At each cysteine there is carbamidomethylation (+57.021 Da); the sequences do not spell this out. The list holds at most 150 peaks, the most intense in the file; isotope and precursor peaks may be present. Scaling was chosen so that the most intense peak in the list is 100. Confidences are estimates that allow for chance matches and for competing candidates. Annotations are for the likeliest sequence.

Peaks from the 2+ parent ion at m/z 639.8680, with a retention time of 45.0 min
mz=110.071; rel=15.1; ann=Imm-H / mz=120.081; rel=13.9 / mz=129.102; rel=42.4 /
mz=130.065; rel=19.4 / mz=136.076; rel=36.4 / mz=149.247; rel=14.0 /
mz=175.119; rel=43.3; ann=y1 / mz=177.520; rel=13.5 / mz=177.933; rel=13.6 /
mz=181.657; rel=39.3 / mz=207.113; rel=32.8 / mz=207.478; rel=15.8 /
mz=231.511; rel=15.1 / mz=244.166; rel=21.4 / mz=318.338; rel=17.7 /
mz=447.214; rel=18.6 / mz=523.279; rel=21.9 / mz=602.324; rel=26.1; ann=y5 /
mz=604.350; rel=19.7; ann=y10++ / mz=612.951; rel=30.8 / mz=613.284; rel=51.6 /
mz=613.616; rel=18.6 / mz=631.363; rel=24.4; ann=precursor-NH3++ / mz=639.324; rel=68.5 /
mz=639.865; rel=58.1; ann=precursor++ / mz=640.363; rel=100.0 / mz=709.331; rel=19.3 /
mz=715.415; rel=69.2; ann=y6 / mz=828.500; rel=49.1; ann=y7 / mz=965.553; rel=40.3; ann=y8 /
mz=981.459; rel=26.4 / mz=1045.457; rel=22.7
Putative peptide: AKNHLLEANLR
ID confidence: confident, 99%
Modifications: none; Calculated monoisotopic mass: 1277.7204 Da; Precursor error: +0.8 ppm; Explained intensity: 34%; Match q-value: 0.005; Species: Mycobacterium tuberculosis

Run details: Organism of origin: Mycobacterium tuberculosis H37Rv. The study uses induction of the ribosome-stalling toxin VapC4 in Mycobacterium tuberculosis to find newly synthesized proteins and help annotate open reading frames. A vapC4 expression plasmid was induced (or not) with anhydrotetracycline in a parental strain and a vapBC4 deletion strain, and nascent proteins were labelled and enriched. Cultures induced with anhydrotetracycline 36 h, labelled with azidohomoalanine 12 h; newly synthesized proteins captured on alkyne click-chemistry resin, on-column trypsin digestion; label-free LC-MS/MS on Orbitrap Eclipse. Digestion was done with trypsin. Tandem mass spectra were obtained on Orbitrap Eclipse.